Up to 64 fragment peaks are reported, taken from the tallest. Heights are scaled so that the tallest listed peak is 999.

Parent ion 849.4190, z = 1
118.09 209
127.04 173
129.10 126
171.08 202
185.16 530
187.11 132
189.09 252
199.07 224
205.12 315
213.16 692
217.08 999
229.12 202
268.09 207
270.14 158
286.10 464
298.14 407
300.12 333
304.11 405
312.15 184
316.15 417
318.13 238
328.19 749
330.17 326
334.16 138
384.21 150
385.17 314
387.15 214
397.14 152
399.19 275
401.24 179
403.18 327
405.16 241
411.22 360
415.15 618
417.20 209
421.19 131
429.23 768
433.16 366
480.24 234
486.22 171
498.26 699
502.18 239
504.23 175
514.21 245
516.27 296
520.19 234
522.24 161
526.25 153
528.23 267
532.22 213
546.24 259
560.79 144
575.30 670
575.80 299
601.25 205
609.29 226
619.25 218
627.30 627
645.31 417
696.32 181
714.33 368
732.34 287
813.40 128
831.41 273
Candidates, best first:
1) VLDTSESV, probability 0.99
PTMs: none
Monoisotopic mass: 848.4127 Da
Precursor mass error: -1.2 ppm
Matched intensity: 57%
Backbone bonds with an ion: 6 of 7
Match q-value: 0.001
Neutral mass: 848.412 Da
Residues whose order the peaks leave open: V1-L2
Assignments:
* 429.23 = b4
* 328.19 = b3
* 498.26 = b5-H2O
* 213.16 = b2
* 627.30 = b6-H2O
* 185.16 = a2
* 286.10 = internal DTS-H2O
* 316.15 = y3-H2O
* 645.31 = b6
* 304.11 = internal DTS
* 714.33 = b7-H2O
* 433.16 = internal DTSE
* 411.22 = b4-H2O
* 300.12 = internal TSE-H2O
* 403.18 = y4-H2O
* 330.17 = internal LDT
* 205.12 = y2
* 516.27 = b5
* 732.34 = b7
* 831.41 = parent-H2O
* 405.16 = internal TSES
* 318.13 = internal TSE
* 619.25 = y6-H2O
* 417.20 = internal LDTS
* 118.09 = y1
* 312.15 = internal LDT-H2O
* 401.24 = a4
* 504.23 = y5-H2O
* 522.24 = y5
* 334.16 = y3
* 187.11 = y2-H2O
* 421.19 = y4

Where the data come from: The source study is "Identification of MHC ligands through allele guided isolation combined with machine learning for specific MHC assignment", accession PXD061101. The sample was sourced from Homo sapiens. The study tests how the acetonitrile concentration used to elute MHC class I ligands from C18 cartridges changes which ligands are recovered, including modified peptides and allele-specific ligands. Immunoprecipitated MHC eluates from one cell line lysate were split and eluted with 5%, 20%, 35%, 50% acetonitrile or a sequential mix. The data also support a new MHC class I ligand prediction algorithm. Recorded for this sample: strain: LP-1; material: cell line MHC class I immunopeptides; extract: 20% acetonitrile C18 elution. The peptides were measured without protease digestion. Spectra were recorded on Q Exactive using HCD fragmentation.